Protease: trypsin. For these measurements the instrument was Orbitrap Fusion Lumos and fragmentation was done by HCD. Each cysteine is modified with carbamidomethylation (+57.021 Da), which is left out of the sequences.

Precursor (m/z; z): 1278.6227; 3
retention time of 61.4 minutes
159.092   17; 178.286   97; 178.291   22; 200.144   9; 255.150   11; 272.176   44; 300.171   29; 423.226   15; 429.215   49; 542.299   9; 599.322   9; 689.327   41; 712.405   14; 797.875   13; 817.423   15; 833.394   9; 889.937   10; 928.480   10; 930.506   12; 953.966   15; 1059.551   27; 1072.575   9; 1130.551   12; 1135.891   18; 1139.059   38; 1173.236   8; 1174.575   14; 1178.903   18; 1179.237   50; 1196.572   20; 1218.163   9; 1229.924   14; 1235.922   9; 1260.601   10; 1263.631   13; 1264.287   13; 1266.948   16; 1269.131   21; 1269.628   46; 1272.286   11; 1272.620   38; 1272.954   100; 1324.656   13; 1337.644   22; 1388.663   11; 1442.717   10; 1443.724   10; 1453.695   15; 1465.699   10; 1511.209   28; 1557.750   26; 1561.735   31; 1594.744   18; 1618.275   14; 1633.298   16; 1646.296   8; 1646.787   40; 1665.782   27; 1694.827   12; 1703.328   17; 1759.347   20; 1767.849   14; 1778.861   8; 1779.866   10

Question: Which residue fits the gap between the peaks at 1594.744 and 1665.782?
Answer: Observed 71.038, residue mass 71.037, matched to alanine (A).

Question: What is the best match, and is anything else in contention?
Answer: WLELGLTDEEKQN(+0.98)QLEQLAEQYDELKHEFEK
Confidence: confident, 98%

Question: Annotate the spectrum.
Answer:
159.092,immonium W
272.176,a(2)
300.171,b(2)
423.226,y(3)
429.215,b(3)
542.299,b(4)
599.322,b(5)
689.327,y(5)
712.405,b(6)
797.875,y(12)++
817.423,y(6)
833.394,y(13)++
889.937,y(14)++
928.480,b(8)
930.506,y(7)
953.966,y(15)++
1059.551,y(8)
1130.551,y(18)-NH3++
1135.891,y(28)+++
1139.059,y(18)++
1174.575,y(9)
1178.903,y(29)+++
1179.237,y(29)+++ M+1
1196.572,y(19)++
1260.601,y(20)++
1272.620,p-H2O+++
1272.954,p-NH3+++
1324.656,y(21)++
1337.644,y(10)
1442.717,b(12)
1443.724,b(12) M+1
1453.695,y(23)++
1465.699,y(11)
1511.209,y(24)++
1557.750,b(13)
1561.735,y(25)++
1594.744,y(12)
1618.275,y(26)++
1633.298,b(27)-NH3++
1646.787,y(27)++
1665.782,y(13)
1694.827,y(28)-NH3++
1703.328,y(28)++
1759.347,y(29)-NH3++
1767.849,y(29)++
1778.861,y(14)
1779.866,b(29)++